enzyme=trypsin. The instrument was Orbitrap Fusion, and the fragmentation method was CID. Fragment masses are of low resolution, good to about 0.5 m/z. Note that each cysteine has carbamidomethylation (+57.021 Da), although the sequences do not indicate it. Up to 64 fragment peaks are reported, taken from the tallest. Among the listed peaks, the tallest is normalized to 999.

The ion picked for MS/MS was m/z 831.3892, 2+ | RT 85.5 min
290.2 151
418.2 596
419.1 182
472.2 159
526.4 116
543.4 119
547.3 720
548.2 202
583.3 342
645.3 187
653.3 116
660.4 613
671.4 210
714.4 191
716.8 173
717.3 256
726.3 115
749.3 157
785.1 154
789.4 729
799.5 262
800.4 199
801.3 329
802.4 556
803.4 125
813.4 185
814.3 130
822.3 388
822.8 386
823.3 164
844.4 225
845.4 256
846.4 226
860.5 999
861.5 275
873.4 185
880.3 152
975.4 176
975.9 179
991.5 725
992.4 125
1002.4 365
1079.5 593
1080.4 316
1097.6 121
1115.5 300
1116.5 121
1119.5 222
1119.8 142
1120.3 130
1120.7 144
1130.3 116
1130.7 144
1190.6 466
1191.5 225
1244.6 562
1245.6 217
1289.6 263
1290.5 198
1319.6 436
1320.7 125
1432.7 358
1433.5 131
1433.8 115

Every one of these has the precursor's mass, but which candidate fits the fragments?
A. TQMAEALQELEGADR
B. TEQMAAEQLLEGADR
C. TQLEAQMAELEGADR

C, peptide TQLEAQMAELEGADR. The counts of b and y ions that match are 11 for A, 8 for B and 20 for C.

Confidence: 99%
Peaks accounted for: 290.2 -> y2, 418.2 -> y4, 419.1 -> y4 isotope, 472.2 -> b4, 526.4 -> b5-NH3, 543.4 -> b5, 547.3 -> y5, 548.2 -> y5 isotope, 653.3 -> b6-H2O, 660.4 -> y6, 671.4 -> b6, 716.8 -> y13++, 789.4 -> y7, 802.4 -> b7, 803.4 -> b7 isotope, 822.3 -> prec-H2O++, 845.4 -> a8, 860.5 -> y8, 861.5 -> y8 isotope, 873.4 -> b8, 991.5 -> y9, 992.4 -> y9 isotope, 1002.4 -> b9, 1097.6 -> b10-H2O, 1115.5 -> b10, 1116.5 -> b10 isotope, 1119.5 -> y10, 1190.6 -> y11, 1191.5 -> y11 isotope, 1244.6 -> b11, 1245.6 -> b11 isotope, 1319.6 -> y12, 1320.7 -> y12 isotope, 1432.7 -> y13, 1433.5 -> y13 isotope